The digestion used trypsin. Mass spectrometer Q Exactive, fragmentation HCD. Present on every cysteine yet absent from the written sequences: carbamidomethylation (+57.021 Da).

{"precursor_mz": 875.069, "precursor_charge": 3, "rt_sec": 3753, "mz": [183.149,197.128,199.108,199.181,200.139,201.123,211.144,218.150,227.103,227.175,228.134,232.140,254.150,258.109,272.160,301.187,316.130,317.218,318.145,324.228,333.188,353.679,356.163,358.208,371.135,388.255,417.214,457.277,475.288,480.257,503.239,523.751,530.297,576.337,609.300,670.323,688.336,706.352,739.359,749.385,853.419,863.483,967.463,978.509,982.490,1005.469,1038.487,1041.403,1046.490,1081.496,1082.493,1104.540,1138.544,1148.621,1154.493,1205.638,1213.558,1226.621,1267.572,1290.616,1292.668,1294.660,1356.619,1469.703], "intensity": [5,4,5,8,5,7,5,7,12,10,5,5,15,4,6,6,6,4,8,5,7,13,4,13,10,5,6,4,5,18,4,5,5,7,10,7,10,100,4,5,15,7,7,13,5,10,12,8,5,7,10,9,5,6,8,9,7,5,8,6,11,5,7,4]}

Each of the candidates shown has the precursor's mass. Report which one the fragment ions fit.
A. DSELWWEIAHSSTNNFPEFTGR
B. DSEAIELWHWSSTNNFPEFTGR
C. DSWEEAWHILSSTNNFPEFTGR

C

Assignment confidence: near certain
Labelled peaks: int. PE-CO (199.108); int. IL-CO (199.181); int. LS (201.123); int. PE (227.103); int. IL (227.175); y2 (232.140); int. WE (316.130); y3 (333.188); y6^2 (353.679); b3-H2O (371.135); y4 (480.257); y5 (609.300); y6-H2O (688.336); y6 (706.352); y7 (853.419); y8 (967.463); b8 (1041.403); y9 (1081.496); b9 (1154.493); b10 (1267.572); y12 (1356.619); y13 (1469.703)
Probably co-isolated: QLMTDVPYGVLLSGGLDSSITSAVAK (3+, m/z 874.80): y2 (218.150); y3 (317.218); y4 (388.255); y5 (475.288); y6 (576.337); y9 (863.483); y10 (978.509); b9 (1005.469); b10 (1104.540); y12 (1148.621); y13 (1205.638); y14 (1292.668)